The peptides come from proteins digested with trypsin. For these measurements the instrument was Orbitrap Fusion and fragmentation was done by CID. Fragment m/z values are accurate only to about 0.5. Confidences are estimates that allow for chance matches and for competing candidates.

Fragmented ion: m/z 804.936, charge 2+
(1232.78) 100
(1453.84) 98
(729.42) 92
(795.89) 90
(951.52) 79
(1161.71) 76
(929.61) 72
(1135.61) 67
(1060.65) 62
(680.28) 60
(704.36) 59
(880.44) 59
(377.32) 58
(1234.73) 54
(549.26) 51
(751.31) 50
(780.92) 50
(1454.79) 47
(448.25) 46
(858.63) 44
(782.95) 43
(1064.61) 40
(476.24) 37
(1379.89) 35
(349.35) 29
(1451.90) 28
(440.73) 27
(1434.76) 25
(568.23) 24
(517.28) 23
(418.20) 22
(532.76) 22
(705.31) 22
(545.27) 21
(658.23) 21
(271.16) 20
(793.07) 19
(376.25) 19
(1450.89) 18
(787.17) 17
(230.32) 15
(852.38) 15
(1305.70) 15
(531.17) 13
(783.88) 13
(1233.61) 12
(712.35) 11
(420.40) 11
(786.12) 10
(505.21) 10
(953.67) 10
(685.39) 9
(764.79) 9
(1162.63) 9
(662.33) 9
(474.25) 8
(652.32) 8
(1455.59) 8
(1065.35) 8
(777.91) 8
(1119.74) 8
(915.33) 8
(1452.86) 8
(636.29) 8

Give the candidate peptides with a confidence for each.
(tmt)-FATMAEALAVAER (confident, 99%)

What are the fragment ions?
* 1232.78 = y12+
* 729.42 = y7+
* 795.89 = precursor-H2O++
* 951.52 = b7+
* 1161.71 = y11+
* 929.61 = y9+
* 1135.61 = b9+
* 1060.65 = y10+
* 680.28 = b4+
* 880.44 = b6+
* 377.32 = b1+
* 1234.73 = b10+
* 549.26 = b3+
* 751.31 = b5+
* 448.25 = b2+
* 858.63 = y8+
* 1064.61 = b8+
* 349.35 = a1+
* 1434.76 = b12+
* 545.27 = y5+
* 658.23 = y6+
* 1305.70 = b11+
* 531.17 = b3-H2O+ or y10++
* 1233.61 = y12+ isotope
* 712.35 = y7-NH3+
* 420.40 = a2+
* 1162.63 = y11+ isotope
* 662.33 = b4-H2O+
* 474.25 = y4+
* 652.32 = a4+

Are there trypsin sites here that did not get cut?
Zero.